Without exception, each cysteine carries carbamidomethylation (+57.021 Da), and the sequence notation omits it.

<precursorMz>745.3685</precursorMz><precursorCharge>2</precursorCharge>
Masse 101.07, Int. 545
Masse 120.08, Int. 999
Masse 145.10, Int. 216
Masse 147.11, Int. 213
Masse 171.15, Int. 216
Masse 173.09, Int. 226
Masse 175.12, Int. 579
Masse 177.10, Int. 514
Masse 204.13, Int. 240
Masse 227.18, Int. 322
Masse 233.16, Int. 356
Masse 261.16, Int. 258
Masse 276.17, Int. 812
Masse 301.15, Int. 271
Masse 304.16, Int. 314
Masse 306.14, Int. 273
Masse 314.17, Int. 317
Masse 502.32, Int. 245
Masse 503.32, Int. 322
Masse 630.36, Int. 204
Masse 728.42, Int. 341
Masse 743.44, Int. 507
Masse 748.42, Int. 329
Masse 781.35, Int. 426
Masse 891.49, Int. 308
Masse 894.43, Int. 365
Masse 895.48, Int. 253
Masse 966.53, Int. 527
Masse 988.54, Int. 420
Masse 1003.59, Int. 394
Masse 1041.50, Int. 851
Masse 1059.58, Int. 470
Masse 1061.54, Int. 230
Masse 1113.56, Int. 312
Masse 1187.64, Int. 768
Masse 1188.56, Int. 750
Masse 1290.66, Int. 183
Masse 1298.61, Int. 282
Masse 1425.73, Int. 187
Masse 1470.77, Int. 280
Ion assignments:
- immonium F, 120.08
- y1, 147.11
- b3, 306.14
- y7, 748.42
- y8, 895.48
- y9, 966.53
- y10, 1113.56
Suggested sequence: SAFAM[+15.9949]AFTTLTNAK [probable, 90%]
Calculated monoisotopic mass: 1488.7283 Da
Mass error: -3.9 ppm
Share of listed intensity explained: 19%
Cleavages seen: 6 of 13
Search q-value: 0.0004
Measured neutral mass: 1488.722 Da
Order taken from the database: S1-F3, T8-A13
Probably mixed in: TAQFFLNSFEER, charge 2, m/z 744.86; its peaks: b2 173.09, y1 175.12, b3 301.15, y6 781.35, y7 894.43, y8 1041.50, y9 1188.56

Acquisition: Sample: Nicotiana benthamiana. Sample conditions: material: leaf nuclear fractions and isolated Cajal bodies; extract: fluorescence-activated sorted nuclei and particles, crosslink reversed; method: label-free, Orbitrap Exploris 480, top20 HCD; pooled peak list. Digestion protease: trypsin. The software merged each recognised isotope cluster into one peak at charge 1.